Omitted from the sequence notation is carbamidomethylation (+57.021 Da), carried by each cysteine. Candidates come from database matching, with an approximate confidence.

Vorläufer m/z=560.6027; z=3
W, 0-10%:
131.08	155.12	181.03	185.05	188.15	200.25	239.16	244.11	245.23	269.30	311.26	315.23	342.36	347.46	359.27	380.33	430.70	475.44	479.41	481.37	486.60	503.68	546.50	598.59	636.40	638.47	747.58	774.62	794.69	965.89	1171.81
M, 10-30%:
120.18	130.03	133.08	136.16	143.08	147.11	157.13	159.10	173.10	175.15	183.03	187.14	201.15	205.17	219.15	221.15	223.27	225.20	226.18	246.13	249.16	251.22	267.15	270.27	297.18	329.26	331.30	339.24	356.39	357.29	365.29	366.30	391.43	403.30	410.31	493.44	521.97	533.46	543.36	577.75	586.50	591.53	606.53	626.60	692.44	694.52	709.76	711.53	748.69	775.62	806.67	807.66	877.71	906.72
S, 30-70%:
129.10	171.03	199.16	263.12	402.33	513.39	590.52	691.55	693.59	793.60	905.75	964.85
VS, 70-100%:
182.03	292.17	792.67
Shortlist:
- DM(+15.99)FVEHLTTGMAGVR - 0.99
PTMs: oxidation on M2
Intensity explained: 30%
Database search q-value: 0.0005
Protein match: Epididymis-specific alpha-mannosidase (MAN2B2, Q28949)
Species: Sus scrofa
Assigned peaks: 120.18 = immonium F | 175.15 = y_1+ | 245.23 = b_2-H2O+ | 263.12 = b_2+ | 331.30 = y_3+ | 402.33 = y_4+ | 410.31 = b_3+ | 521.97 = y_10++ | 533.46 = y_5+ | 586.50 = y_11++ | 590.52 = y_6+ | 591.53 = y_6+ isotope | 638.47 = b_5+ | 691.55 = y_7+ | 692.44 = y_7+ isotope | 709.76 = y_13++ | 792.67 = y_8+ | 793.60 = y_8+ isotope | 905.75 = y_9+ | 906.72 = y_9+ isotope | 1171.81 = y_11+

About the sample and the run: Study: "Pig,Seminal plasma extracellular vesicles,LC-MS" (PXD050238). The sample was prepared from Sus scrofa domesticus. The sample: strain: Yorkshire; material: seminal plasma extracellular vesicles; extract: ultracentrifugation-isolated vesicles, urea lysis, FASP trypsin digest. The proteins were cleaved with trypsin. The peptide ions were fragmented by HCD; the mass spectrometer was Orbitrap Fusion. Fragment tolerance: 0.5 m/z.